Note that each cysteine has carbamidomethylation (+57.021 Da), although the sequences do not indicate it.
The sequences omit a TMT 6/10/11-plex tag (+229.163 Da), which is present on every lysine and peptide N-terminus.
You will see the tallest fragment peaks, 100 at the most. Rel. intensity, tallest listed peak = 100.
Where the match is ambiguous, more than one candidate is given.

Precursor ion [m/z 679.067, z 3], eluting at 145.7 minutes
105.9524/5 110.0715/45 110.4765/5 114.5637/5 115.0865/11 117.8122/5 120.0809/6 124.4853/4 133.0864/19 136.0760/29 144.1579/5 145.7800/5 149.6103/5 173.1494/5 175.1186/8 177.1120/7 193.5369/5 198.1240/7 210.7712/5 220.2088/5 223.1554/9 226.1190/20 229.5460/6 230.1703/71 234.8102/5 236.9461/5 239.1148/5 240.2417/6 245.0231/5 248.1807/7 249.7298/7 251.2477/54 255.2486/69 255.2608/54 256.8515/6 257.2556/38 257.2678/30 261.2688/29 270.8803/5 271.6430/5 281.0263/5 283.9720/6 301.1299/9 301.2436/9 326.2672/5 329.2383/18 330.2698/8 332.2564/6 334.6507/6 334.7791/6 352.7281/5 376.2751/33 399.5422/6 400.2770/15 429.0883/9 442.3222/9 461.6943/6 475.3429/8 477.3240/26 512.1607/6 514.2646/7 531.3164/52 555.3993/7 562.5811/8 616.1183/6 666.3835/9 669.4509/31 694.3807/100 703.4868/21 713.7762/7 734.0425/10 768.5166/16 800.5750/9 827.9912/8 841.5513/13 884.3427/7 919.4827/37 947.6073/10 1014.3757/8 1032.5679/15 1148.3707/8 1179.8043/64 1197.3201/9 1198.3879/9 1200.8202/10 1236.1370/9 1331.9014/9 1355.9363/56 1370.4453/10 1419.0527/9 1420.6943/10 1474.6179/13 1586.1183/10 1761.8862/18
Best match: GLMYPQIYHILTK
Confidence in the match: 99%
Mods: only the fixed ones; Chemical formula: C91[13C]8H157N19[15N]2O22S; Theoretical neutral mass: 2034.1742 Da; Bonds covered: 8 of 12; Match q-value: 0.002; Taxon: Cyprinodon variegatus; Neutral mass: 2034.179 Da
Fragment matches:
ion	m/z
imm(H)	110.0715
imm(Y)	136.0760
intact tag	230.1703
y1	376.2751
b2	400.2770
y2	477.3240
b3	531.3164
a4	666.3835
b4	694.3807
y4	703.4868
b6	919.4827
b7	1032.5679

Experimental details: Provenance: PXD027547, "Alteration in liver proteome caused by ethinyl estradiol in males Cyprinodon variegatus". Sample organism: Cyprinodon variegatus. Conditions of this sample: run type: fraction series; material: liver; sex: male; TMT mix: 5 ethinyl estradiol 100 ng/L pools and 5 solvent control (DMSO) pools; time: 7 days exposure. Digested with trypsin. MS/MS acquired on LTQ Orbitrap Elite.